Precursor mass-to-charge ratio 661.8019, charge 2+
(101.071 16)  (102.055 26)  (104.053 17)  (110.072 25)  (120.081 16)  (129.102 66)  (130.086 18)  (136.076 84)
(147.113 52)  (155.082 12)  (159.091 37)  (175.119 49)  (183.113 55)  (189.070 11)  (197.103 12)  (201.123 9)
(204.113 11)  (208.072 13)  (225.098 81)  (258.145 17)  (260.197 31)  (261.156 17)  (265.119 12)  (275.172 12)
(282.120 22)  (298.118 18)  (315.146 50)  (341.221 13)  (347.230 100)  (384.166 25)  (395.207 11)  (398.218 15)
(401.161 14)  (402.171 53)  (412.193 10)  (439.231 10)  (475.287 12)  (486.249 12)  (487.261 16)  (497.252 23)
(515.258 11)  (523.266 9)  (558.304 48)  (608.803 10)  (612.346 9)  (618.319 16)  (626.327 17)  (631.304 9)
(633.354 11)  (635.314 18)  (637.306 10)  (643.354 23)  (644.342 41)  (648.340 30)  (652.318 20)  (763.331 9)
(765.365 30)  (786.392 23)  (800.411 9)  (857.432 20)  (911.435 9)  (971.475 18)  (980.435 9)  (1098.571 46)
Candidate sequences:
1. MGYNAC[Propionamide]TLHGGK (fairly confident, 90%)
Formula: C55H87N17O17S2
Cleavages seen: 8 of 11
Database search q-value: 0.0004
Source protein: Probable ATP-dependent RNA helicase DDX23 (DDX23, Q9BUQ8)
Residues: 687-698
Taxon: Homo sapiens
Ion assignments: 104.053 imm M | 110.072 imm H | 129.102 y1-H2O | 130.086 y1-NH3 | 136.076 imm Y | 147.113 y1 | 189.070 b2 | 261.156 y3 | 398.218 y4 | 486.249 y9^2 | 612.346 y6 | 786.392 y7 | 857.432 y8 | 971.475 y9

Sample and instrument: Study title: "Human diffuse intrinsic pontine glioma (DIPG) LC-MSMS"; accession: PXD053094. Sampled organism(s): Homo sapiens. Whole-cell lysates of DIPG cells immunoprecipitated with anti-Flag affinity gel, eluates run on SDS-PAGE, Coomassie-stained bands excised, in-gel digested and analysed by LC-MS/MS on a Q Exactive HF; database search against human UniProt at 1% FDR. Sample conditions: material: anti-Flag immunoprecipitate from whole-cell lysate; extract: Flag affinity pull-down, SDS-PAGE gel bands. Digestion enzyme: trypsin. Instrument and fragmentation method: Q Exactive HF, HCD.